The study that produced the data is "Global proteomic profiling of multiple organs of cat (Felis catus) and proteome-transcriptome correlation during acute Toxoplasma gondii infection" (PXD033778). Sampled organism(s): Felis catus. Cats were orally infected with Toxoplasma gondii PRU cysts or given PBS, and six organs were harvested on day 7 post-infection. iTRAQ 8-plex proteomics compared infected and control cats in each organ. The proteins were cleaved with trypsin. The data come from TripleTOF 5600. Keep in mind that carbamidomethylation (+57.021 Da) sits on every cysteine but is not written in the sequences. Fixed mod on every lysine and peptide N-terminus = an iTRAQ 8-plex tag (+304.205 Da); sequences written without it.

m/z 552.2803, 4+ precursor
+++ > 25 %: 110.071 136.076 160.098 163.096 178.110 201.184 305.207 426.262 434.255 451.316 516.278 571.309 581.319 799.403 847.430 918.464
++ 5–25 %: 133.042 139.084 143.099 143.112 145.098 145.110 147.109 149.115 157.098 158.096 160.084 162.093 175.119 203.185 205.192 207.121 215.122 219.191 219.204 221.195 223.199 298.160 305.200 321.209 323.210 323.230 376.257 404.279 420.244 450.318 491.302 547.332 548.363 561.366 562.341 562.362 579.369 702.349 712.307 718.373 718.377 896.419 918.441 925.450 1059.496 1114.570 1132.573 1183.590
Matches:
* EFHEAITCMGM(+15.99)QK: weak
* EFHEAITCM(+15.99)GMQK: very weak
The peaks do not settle the modification site.
Observed mass: 2205.092 Da
Peak labels (best match): y1 451.316, y2 579.369, b1 434.255, b2 581.319, b3 718.377, b4 847.430, b5 918.464, b6²⁺ 516.278, b7 1132.573, y2-H2O 561.366, y2-NH3 562.341, b7-H2O 1114.570, immonium H 110.071, immonium C(cam) 133.042